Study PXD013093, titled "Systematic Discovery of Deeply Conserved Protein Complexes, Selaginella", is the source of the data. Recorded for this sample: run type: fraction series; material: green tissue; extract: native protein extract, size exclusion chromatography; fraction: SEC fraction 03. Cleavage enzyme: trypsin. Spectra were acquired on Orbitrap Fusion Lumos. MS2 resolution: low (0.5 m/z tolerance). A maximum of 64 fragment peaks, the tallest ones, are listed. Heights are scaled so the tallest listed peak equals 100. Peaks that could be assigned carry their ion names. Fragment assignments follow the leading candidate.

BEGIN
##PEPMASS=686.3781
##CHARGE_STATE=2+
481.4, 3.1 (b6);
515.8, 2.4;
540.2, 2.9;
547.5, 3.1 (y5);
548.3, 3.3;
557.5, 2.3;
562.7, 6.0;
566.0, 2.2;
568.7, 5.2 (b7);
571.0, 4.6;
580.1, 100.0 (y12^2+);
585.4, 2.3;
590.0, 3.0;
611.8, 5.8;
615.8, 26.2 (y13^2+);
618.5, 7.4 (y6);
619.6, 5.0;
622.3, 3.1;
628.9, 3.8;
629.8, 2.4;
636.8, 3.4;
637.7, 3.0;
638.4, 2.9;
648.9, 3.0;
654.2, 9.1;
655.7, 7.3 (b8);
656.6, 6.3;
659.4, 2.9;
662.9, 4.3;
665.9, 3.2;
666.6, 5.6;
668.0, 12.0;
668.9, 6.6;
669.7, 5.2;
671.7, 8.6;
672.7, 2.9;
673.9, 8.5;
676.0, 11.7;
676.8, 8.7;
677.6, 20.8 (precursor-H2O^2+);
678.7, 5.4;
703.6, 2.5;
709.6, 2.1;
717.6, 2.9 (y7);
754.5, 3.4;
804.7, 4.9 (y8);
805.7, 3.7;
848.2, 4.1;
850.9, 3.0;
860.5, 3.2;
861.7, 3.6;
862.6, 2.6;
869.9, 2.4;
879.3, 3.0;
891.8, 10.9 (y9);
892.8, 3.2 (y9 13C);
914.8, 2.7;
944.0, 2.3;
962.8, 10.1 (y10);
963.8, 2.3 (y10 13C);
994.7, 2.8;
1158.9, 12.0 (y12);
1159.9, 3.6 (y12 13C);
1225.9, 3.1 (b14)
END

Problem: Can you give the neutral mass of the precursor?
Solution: The m/z less the proton mass (1.00728), all multiplied by 2, is 1370.742 Da.

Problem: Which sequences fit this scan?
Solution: {"AAAPVASSVASEAIK": "high, 99%"}

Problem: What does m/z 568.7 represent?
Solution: m/z 568.7, ion b7, the first 7 residues (AAAPVAS), charge 1+.